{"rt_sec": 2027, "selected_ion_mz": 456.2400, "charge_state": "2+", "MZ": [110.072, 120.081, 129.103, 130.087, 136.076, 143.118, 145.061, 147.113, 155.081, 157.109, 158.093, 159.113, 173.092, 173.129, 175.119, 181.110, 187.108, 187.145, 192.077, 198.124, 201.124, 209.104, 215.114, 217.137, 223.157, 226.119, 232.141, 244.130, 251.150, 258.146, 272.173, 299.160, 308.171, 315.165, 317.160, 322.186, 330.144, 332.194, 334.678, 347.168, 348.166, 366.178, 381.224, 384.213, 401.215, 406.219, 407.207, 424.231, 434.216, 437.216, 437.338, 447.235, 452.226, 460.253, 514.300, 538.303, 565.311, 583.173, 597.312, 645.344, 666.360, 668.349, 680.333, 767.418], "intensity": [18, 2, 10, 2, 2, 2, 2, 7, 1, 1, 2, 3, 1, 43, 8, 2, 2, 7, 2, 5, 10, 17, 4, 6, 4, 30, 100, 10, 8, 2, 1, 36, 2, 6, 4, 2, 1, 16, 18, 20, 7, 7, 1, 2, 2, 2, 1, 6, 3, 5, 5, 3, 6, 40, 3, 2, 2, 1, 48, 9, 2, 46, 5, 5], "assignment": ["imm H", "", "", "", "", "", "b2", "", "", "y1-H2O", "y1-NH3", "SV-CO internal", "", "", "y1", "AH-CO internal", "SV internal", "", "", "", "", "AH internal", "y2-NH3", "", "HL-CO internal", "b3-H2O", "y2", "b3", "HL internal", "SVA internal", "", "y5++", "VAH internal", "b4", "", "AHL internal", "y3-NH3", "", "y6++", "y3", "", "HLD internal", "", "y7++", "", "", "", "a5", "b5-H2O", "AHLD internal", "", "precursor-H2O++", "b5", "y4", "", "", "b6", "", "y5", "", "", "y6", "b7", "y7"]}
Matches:
1. GSVAHLDGR: confident
Mods: none
Monoisotopic mass: 910.4621 Da
Precursor error: +3.7 ppm
Protein match: Pro-interleukin-16 (IL16, Q14005)
Location: 390-398
Taxon: Homo sapiens

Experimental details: The sample originates from Homo sapiens. Fragmentation technique: HCD.